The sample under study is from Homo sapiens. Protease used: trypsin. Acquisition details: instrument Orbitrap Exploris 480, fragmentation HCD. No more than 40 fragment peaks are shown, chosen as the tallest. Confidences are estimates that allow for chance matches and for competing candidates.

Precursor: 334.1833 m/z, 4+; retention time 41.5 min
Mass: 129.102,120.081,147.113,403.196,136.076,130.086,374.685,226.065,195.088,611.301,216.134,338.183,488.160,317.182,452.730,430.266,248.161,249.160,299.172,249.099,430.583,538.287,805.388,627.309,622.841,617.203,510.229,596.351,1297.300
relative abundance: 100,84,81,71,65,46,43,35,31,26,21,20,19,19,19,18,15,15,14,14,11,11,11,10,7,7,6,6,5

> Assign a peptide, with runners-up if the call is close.
KSTLVGHDTFTK
Estimated confidence: 0.99

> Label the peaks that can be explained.
120.08  immonium F
129.10  y1-H2O
130.09  y1-NH3
147.11  y1
195.09  int(GH)
216.13  b2
248.16  y2
299.17  b3-H2O
317.18  b3
374.69  y6^2
403.20  y7^2
430.27  b4
452.73  y8^2
611.30  y5
805.39  y7